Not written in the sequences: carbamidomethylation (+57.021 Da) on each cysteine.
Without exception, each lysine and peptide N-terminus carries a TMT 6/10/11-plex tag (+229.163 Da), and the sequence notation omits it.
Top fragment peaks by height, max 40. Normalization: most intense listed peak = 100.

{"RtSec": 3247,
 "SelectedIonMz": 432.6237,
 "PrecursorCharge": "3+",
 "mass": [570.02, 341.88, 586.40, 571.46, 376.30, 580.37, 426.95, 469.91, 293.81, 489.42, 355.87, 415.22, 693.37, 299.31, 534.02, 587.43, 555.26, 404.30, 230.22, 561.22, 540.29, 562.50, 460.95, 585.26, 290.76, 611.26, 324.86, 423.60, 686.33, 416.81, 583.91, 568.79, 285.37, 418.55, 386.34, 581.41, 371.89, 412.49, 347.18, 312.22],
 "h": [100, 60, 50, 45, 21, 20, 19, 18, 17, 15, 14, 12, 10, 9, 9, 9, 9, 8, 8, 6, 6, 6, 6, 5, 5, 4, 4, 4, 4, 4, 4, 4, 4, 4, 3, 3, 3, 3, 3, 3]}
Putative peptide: RPNLPLK
Match confidence: moderate, 80%
Fragment ions: y1 at 376.30, y2 at 489.42, y3 at 586.40, y3^2 at 293.81, b1 at 386.34, b3^2 at 299.31, b4^2 at 355.87, b5^2 at 404.30, b6^2 at 460.95, b3-NH3 at 580.37, prec-H2O^3 at 426.95, b3-NH3+i at 581.41, y3+i at 587.43

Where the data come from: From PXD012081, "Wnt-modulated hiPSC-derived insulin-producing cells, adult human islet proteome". Source organism: Homo sapiens. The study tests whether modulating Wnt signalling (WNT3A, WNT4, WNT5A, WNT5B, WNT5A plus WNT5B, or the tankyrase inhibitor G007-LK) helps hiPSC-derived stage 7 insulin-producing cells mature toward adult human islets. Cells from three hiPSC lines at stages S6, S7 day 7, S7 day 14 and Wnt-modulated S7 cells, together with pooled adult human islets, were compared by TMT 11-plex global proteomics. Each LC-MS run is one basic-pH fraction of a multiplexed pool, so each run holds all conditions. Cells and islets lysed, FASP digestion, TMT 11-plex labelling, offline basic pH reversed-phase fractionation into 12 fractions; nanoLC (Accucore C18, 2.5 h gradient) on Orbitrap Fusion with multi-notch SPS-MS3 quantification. Peptides were generated by digestion with trypsin. The mass spectrometer used was Orbitrap Fusion, with CID as the fragmentation method. Low-resolution MS/MS; allow 0.5 m/z on fragment masses.